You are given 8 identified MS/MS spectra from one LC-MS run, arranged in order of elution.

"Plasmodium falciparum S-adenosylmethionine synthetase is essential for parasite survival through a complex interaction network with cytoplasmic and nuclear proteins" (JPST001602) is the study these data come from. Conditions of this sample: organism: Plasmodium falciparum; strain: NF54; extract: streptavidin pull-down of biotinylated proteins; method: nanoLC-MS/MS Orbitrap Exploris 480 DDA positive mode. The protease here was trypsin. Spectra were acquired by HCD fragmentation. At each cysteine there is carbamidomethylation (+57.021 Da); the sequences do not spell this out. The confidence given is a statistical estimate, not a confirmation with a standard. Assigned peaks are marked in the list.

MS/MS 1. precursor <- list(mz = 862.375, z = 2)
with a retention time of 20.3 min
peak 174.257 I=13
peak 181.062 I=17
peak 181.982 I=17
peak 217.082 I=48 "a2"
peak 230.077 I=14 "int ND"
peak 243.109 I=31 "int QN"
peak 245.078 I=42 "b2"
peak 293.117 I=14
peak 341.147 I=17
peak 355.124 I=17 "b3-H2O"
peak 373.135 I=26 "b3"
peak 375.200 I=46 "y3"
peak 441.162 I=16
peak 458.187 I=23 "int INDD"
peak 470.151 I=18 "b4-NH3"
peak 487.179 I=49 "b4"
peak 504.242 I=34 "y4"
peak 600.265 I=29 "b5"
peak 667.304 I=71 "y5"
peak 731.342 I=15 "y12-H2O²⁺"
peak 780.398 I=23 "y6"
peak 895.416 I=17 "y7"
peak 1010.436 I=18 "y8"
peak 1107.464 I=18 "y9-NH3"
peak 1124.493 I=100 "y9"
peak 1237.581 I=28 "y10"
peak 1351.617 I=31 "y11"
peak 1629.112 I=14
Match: DEQNINDDIYENNK
Estimated probability: 99%
PTMs: none

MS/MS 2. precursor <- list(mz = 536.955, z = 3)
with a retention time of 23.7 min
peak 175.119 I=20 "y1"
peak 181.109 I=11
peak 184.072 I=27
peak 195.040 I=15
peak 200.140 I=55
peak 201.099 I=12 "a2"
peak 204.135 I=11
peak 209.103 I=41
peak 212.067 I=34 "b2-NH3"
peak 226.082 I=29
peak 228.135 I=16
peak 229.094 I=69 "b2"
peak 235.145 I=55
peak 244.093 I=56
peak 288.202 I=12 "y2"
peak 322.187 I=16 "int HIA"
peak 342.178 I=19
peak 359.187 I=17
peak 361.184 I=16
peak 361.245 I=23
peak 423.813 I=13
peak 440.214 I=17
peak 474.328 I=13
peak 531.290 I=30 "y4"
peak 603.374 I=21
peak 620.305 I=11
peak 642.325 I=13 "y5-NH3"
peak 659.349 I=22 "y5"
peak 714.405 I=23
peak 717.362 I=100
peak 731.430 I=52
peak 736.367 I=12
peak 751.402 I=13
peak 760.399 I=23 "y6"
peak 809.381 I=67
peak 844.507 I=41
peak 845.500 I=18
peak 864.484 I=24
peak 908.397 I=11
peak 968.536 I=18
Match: NNVHIASLTQNEIR
Estimated probability: 99%
PTMs: none

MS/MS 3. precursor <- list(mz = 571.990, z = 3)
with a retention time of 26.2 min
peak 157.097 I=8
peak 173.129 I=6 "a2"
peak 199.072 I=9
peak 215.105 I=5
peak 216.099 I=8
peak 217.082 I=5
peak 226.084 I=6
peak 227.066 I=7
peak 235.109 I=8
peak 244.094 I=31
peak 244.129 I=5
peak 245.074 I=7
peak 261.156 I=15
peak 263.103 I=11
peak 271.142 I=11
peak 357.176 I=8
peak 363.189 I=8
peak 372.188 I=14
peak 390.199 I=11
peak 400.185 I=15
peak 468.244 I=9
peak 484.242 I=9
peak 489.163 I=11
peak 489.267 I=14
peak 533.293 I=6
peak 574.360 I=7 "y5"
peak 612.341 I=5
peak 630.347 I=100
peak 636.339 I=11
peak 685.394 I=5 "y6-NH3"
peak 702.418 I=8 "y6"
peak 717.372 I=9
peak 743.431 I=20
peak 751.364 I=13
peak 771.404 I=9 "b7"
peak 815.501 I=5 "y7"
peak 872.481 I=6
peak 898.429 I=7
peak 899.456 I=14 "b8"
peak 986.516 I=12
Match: SLRPTSEQLQSLNLK
Estimated probability: 90%
PTMs: none
Probably mixed in: GVNEIPGLTDK (2+), giving 157.097 is b2; 271.142 is b3; 363.189 is y3; 400.185 is b4; 533.293 is y5; 630.347 is y6; 743.431 is y7; 872.481 is y8; 986.516 is y9

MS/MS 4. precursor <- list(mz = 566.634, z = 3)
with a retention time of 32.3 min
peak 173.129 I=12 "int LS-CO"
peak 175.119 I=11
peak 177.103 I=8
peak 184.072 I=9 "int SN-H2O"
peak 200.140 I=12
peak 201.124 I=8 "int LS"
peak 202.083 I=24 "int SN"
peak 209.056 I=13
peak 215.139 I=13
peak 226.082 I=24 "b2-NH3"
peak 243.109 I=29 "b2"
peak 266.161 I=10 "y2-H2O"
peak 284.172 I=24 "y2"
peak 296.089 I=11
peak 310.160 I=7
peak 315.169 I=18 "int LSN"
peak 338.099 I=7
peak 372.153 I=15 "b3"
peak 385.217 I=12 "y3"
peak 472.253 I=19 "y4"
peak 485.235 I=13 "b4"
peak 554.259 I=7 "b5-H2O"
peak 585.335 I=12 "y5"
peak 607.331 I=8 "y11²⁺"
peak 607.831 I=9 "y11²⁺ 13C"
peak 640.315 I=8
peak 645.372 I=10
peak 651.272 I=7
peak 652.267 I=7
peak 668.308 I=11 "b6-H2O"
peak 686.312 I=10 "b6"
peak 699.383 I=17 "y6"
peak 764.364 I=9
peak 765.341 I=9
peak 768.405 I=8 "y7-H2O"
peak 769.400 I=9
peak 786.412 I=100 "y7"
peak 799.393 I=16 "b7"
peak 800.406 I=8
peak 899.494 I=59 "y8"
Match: NQELSNIISNLSTHK
Estimated probability: 99%
PTMs: none

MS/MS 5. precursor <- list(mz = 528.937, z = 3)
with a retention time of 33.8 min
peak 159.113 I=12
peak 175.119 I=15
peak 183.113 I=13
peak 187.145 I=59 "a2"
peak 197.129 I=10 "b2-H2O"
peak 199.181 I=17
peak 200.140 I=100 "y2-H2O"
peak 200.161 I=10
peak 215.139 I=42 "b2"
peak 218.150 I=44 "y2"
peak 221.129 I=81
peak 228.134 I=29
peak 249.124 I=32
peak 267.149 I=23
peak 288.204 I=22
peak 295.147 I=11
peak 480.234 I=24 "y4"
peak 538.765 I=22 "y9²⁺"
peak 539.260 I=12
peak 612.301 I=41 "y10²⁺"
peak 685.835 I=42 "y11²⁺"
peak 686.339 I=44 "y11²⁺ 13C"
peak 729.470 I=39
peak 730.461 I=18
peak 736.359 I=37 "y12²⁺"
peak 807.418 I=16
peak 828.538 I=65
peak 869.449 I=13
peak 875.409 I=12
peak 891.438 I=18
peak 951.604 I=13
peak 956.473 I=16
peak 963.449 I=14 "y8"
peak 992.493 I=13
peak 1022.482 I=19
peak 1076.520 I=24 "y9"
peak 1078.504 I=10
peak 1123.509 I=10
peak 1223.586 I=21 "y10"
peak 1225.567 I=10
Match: ITFFIDRPDMMAK
Estimated probability: 99%
PTMs: none

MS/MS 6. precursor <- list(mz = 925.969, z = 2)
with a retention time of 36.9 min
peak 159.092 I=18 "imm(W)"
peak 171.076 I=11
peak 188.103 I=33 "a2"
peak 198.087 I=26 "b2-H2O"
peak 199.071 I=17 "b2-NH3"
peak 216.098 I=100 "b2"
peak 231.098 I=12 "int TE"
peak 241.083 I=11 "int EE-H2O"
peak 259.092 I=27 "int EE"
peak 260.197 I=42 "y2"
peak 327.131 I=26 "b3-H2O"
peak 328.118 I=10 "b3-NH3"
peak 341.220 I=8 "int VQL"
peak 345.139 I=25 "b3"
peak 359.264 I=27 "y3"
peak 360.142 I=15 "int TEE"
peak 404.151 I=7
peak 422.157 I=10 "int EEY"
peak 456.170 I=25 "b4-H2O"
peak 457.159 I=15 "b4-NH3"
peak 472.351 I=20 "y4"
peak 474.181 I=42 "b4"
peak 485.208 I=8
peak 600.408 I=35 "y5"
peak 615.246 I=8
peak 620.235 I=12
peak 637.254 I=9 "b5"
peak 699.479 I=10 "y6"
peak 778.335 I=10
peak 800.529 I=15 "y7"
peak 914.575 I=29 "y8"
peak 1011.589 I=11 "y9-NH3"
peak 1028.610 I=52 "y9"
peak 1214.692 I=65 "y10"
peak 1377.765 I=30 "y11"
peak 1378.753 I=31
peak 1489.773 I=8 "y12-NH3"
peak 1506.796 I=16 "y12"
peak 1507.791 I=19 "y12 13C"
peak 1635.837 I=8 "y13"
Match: NTEEYWNNTVQLVLK
Estimated probability: 99%
PTMs: none

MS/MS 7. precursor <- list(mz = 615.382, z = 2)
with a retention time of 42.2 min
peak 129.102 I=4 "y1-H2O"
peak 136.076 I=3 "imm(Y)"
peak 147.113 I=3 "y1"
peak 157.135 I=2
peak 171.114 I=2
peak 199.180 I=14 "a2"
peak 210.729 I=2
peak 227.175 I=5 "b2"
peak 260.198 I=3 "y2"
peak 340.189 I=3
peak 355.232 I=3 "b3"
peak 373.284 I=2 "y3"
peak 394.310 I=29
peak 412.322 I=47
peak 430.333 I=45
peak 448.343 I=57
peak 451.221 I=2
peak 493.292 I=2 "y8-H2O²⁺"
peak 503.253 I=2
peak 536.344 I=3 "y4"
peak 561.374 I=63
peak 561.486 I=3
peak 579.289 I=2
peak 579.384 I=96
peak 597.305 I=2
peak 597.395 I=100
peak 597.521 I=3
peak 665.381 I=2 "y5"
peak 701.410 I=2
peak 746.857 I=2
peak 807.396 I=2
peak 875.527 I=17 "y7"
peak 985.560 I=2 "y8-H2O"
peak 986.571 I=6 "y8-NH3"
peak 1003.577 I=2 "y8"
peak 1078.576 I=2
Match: IIQPLEYLLK
Estimated probability: 90%
PTMs: none

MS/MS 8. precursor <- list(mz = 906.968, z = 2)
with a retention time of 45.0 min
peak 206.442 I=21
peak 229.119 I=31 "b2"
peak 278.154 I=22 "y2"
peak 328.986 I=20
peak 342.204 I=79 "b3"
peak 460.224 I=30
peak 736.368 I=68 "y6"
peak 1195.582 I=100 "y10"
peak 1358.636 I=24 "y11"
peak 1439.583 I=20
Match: LDLLYPSFQPFVDMK
Estimated probability: 90%
PTMs: none